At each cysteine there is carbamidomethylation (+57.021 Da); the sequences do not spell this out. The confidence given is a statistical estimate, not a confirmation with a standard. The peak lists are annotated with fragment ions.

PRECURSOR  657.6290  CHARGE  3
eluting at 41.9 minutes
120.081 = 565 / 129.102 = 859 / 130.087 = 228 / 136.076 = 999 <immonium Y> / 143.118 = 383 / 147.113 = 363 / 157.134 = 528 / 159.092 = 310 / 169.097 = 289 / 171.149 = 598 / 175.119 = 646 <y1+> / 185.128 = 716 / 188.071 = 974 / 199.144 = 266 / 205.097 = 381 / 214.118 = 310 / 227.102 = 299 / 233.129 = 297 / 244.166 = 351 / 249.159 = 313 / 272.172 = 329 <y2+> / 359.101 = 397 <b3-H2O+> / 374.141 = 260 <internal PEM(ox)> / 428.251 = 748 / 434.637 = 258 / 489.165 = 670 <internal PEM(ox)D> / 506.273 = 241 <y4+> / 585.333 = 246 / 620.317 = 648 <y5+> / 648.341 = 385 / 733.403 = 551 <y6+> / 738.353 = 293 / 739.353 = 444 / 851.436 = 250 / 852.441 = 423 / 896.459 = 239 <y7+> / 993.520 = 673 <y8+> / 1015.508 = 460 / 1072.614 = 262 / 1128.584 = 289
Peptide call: ECSIPEM(ox)DPYLNAYPR (90%)
Mods: oxidation on M7
Monoisotopic mass: 1969.8550 Da
Explained intensity: 32%
Cleavages seen: 7 of 15
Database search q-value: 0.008
Neutral mass: 1969.865 Da
Order not shown by the fragments: E1-D8, A13-Y14

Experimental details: The peptides come from proteins digested with trypsin. Mass spectrometer Q Exactive HF, fragmentation HCD.